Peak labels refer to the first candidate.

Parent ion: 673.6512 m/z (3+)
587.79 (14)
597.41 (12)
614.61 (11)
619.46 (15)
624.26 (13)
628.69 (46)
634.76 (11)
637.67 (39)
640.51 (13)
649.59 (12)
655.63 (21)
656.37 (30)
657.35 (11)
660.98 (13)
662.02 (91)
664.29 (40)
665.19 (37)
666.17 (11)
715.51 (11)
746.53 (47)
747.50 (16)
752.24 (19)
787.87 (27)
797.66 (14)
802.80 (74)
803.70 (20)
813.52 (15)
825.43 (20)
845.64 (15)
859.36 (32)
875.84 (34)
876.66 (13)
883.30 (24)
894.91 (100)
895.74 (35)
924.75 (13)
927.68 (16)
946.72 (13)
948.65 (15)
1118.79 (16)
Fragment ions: y6 (746.53) | b12-H2O++ (628.69) | b12++ (637.67) | y6 isotope (747.50) | y10 (1118.79) | y7 (845.64) | y8 (946.72)
Best hit: VHYTGTLEDGTVFDSSYK
Reliability: strong
Mods: none
Intensity explained: 19%
Bond coverage: 4 of 17
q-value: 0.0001
Precursor neutral mass: 2017.932 Da
Residues whose order the peaks leave open: V1-E8, D9-G10, F13-K18

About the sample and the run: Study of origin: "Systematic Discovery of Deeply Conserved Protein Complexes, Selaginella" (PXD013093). Material from Selaginella moellendorffii was analysed. The sample: run type: fraction series; material: green tissue; extract: native protein extract, size exclusion chromatography; fraction: SEC fraction 26. Enzyme used for proteolysis: trypsin. MS instrument: Orbitrap Fusion Lumos. Fragment tolerance: 0.5 m/z.